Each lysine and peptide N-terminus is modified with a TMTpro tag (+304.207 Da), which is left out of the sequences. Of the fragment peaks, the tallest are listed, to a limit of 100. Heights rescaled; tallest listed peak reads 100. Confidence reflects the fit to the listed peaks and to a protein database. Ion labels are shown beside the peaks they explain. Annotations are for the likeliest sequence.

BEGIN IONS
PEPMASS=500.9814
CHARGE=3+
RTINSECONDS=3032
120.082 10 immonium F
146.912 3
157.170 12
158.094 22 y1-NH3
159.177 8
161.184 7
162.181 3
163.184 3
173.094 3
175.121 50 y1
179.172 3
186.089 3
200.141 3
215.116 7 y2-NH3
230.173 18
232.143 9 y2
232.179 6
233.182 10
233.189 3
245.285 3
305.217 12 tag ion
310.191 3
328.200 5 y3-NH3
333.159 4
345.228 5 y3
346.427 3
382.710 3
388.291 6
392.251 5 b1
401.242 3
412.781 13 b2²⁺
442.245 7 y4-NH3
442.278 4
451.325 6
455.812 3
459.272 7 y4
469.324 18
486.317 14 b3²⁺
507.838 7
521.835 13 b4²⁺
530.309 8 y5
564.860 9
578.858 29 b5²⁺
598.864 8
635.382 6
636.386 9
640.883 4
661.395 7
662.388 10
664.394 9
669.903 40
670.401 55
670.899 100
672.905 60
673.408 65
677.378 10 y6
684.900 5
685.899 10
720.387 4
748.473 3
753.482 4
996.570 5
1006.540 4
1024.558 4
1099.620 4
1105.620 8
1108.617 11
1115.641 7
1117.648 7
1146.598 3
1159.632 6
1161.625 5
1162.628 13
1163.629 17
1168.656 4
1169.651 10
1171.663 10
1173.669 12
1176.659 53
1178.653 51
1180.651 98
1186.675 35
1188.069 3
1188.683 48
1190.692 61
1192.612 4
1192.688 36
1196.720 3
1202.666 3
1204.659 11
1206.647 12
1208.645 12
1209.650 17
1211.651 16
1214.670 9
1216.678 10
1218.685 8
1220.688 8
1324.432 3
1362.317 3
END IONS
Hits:
1. SKFANLGR, probability 0.99
Molecular formula: C55[13C]14H115N15[15N]4O17
Calculated monoisotopic mass: 1499.9069 Da
Precursor mass error: +10.3 ppm
Protein: Phosphatase and actin regulator 1 (Phactr1, Q2M3X8)
Protein's organism: Mus musculus
Neutral mass: 1499.922 Da
Residues the ladder does not order: none

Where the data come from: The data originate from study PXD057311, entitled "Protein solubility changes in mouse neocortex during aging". This sample is of Mus musculus origin. Conditions of this sample: run type: fraction series; material: neocortex; fraction: basic pH fraction 30. The digesting enzyme was trypsin. Spectra were recorded on Orbitrap Exploris 480 using HCD fragmentation.